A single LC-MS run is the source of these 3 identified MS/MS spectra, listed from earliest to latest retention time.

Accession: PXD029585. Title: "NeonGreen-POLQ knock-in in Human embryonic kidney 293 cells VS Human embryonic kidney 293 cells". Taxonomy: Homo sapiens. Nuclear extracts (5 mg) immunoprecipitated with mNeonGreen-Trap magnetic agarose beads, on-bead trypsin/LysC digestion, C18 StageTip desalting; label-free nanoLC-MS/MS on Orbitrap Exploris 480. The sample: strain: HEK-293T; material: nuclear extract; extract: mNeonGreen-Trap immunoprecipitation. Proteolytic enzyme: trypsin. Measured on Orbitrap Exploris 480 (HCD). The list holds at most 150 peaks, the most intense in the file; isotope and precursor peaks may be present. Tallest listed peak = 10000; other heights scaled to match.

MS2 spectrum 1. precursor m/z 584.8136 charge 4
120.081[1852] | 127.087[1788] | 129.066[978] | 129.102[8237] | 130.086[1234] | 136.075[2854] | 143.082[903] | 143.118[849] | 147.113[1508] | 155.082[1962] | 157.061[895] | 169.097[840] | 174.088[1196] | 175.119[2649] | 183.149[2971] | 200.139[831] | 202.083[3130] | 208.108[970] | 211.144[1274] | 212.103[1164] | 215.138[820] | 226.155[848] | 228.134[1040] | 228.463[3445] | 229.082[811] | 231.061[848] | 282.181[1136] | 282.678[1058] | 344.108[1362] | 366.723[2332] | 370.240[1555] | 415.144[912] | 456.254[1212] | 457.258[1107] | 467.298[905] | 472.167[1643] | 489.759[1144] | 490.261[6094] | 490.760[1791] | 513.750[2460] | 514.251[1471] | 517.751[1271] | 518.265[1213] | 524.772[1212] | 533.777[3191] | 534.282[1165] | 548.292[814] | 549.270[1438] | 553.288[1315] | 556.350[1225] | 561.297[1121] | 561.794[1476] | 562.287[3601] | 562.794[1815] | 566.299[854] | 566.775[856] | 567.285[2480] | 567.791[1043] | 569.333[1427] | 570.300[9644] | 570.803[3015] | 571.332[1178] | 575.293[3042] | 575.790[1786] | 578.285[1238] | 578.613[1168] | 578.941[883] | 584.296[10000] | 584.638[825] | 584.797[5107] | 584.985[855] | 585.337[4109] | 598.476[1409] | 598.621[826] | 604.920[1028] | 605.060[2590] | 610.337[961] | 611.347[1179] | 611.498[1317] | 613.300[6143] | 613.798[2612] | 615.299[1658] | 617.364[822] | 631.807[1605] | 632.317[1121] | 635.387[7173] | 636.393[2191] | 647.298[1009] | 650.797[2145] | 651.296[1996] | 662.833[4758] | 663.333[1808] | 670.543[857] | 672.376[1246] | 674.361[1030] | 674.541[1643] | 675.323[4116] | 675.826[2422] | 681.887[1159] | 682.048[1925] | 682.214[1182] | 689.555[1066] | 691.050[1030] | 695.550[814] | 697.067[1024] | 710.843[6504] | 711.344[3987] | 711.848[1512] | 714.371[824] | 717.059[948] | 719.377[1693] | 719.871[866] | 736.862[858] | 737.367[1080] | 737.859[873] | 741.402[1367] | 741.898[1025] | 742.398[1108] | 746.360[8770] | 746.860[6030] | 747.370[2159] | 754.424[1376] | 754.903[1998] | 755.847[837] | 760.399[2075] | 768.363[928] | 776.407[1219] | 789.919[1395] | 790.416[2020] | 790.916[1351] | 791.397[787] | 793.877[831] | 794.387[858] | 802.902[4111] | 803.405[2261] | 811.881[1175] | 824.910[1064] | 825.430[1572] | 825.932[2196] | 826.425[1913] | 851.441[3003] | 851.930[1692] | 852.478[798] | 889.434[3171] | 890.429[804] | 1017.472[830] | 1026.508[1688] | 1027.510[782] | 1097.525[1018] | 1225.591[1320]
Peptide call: GLKAPPAPLAASEVTNSNSAERR
Match confidence: almost certain, 99%
PTMs: none | Stretches of unproven order: G1-A4, T15-R22
Fragment ions:
175.119: y1 +R
517.751: y9^2+
567.285: y10^2+ +V
631.807: y11^2+ +E
675.323: y12^2+ +S
710.843: y13^2+ +A
746.360: y14^2+ +A
802.902: y15^2+ +L
370.240: b4
467.298: b5 +P
282.678: b6^2+ +P
635.387: b7 +A
366.723: b8^2+ +P
1017.472: y9-NH3
282.181: b3-NH3
143.118: a2
567.791: y10^2+ isotope
636.393: b7 isotope
675.826: y12^2+ isotope
711.344: y13^2+ isotope
711.848: y13^2+ 2nd isotope
746.860: y14^2+ isotope
803.405: y15^2+ isotope

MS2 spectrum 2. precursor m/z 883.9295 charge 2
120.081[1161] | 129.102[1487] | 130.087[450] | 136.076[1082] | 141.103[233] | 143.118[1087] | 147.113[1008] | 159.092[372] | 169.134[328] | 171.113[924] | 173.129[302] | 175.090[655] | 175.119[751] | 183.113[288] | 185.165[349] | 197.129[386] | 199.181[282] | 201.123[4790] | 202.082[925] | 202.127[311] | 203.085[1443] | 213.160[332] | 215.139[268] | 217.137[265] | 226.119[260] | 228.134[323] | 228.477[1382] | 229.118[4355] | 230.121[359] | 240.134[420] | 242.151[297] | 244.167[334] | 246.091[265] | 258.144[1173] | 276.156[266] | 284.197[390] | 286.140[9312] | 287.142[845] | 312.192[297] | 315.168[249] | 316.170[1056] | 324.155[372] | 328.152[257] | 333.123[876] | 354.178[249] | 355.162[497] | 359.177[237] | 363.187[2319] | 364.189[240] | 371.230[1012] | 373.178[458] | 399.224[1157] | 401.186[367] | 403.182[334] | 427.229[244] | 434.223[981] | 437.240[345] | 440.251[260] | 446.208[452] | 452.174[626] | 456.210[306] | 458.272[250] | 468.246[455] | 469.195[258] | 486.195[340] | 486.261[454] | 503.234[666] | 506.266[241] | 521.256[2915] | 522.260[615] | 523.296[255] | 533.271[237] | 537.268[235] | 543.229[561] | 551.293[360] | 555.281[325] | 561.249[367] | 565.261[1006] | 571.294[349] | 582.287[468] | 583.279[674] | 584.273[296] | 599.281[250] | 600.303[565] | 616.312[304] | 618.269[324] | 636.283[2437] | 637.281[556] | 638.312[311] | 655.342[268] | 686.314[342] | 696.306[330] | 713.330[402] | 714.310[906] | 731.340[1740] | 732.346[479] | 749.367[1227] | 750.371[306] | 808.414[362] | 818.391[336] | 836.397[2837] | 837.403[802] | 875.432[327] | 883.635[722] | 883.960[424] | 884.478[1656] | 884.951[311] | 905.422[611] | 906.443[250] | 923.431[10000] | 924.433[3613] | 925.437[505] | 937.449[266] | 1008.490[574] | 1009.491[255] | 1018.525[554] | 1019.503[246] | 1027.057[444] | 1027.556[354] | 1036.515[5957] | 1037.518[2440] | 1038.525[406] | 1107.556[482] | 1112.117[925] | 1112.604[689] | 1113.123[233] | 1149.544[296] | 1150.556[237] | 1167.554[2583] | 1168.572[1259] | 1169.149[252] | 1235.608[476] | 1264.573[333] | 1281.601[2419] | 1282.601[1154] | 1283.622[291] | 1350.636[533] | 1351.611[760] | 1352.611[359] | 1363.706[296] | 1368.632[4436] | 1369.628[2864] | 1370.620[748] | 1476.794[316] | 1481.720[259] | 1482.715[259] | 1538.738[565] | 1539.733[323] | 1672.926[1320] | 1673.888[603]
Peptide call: DLGLSNMISSLDSASEK
Match confidence: almost certain, 99%
PTMs: none | Stretches of unproven order: D1-L2
Fragment ions:
147.113: y1 +K
276.156: y2 +E
363.187: y3 +S
434.223: y4 +A
521.256: y5 +S
636.283: y6 +D
749.367: y7 +L
836.397: y8 +S
923.431: y9 +S
1036.515: y10 +I
1167.554: y11 +M
1281.601: y12 +N
1368.632: y13 +S
1481.720: y14 +L
1538.738: y15 +G
229.118: b2 +DL
286.140: b3 +G
399.224: b4 +L
600.303: b6 +SN
731.340: b7 +M
129.102: y1-H2O
130.087: y1-NH3
618.269: y6-H2O
818.391: y8-H2O
905.422: y9-H2O
1149.544: y11-H2O
1264.573: y12-NH3
1351.611: y13-NH3
468.246: b5-H2O
582.287: b6-H2O
713.330: b7-H2O
714.310: b7-NH3
201.123: a2
258.144: a3
371.230: a4
143.118: int LG-CO
171.113: int LG
202.082: int SN
246.091: int NM
284.197: int LGL
315.168: int LSN
333.123: int SNM
359.177: int NMI
403.182: int SSLD
446.208: int LSNM
202.127: a2 isotope
230.121: b2 isotope
287.142: b3 isotope
364.189: y3 isotope
522.260: y5 isotope
637.281: y6 isotope
732.346: b7 isotope
750.371: y7 isotope
837.403: y8 isotope
924.433: y9 isotope
925.437: y9 2nd isotope
1037.518: y10 isotope
1038.525: y10 2nd isotope
1150.556: y11-H2O isotope
1282.601: y12 isotope
1352.611: y13-NH3 isotope
1369.628: y13 isotope
1482.715: y14 isotope
1539.733: y15 isotope
Likely co-fragmented peptide: MALIGLGVSHPVLKQVAEQFLNMR (3+, m/z 884.49): y1 175.119, b2 203.085, b3 316.170, y6 808.414, y8 1008.490, y9 1107.556, y11 1363.706, y12 1476.794, y14 1672.926

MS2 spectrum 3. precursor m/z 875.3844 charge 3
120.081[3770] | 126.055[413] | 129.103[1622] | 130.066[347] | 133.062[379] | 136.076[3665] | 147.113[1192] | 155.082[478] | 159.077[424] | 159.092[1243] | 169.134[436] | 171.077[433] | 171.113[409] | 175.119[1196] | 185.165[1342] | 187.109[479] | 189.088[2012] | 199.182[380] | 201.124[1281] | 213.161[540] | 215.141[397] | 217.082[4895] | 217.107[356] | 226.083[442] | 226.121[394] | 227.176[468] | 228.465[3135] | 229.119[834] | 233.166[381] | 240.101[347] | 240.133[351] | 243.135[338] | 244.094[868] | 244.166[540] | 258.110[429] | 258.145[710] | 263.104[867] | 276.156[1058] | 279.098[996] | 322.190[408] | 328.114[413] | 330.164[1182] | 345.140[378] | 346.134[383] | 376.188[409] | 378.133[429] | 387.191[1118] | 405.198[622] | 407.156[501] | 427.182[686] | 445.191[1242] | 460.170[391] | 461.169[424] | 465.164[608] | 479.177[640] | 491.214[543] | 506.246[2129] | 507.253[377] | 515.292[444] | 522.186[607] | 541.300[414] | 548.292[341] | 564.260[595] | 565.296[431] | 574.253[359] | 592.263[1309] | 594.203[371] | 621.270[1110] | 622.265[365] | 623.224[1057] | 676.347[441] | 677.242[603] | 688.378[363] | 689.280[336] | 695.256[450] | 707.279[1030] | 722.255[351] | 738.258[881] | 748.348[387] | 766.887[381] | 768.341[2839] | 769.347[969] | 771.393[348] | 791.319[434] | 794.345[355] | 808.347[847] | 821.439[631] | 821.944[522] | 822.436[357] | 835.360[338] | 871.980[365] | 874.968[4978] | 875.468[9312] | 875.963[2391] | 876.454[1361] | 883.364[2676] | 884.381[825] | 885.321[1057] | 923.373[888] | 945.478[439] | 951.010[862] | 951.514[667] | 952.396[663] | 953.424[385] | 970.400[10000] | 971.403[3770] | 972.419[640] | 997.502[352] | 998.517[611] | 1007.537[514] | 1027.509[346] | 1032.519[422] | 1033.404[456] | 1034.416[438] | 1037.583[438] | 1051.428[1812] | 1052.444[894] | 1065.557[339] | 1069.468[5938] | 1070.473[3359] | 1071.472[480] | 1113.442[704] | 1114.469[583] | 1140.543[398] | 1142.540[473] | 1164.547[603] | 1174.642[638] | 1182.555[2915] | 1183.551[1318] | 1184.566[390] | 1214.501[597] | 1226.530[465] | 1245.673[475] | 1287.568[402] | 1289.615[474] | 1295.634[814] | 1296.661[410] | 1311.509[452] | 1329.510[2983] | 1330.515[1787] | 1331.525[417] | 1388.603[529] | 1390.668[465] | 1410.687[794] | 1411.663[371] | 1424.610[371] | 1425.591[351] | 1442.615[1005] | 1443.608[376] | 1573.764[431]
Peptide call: SELDFDTDQYDILVSDFDTEEK
Match confidence: almost certain, 99%
PTMs: none | Stretches of unproven order: S1-E2
Fragment ions:
147.113: y1 +K
276.156: y2 +E
405.198: y3 +E
506.246: y4 +T
621.270: y5 +D
768.341: y6 +F
883.364: y7 +D
970.400: y8 +S
1069.468: y9 +V
1182.555: y10 +L
1295.634: y11 +I
1410.687: y12 +D
217.082: b2 +SE
330.164: b3 +L
445.191: b4 +D
592.263: b5 +F
707.279: b6 +D
808.347: b7 +T
923.373: b8 +D
1051.428: b9 +Q
1214.501: b10 +Y
1329.510: b11 +D
1442.615: b12 +I
129.103: y1-H2O
258.145: y2-H2O
130.066: y2-NH3^2+
387.191: y3-H2O
952.396: y8-H2O
1052.444: y9-NH3
1164.547: y10-H2O
427.182: b4-H2O
574.253: b5-H2O
689.280: b6-H2O
1033.404: b9-H2O
1311.509: b11-H2O
1424.610: b12-H2O
1425.591: b12-NH3
189.088: a2
185.165: int LV-CO
187.109: int VS
199.182: int IL-CO
201.124: int LD-CO
213.161: int LV
215.141: int EL-CO
227.176: int IL
229.119: int LD
243.135: int EL
244.094: int DQ
263.104: int DF
279.098: int YD
345.140: int TDQ
376.188: int LDF
378.133: int DFD
407.156: int DQY
460.170: int DTDQ
465.164: int SDFD
479.177: int DFDT
491.214: int LDFD
522.186: int DQYD
120.081: immonium F
136.076: immonium Y
507.253: y4 isotope
769.347: y6 isotope
971.403: y8 isotope
1034.416: b9-H2O isotope
1070.473: y9 isotope
1071.472: y9 2nd isotope
1183.551: y10 isotope
1330.515: b11 isotope
1331.525: b11 2nd isotope
1443.608: b12 isotope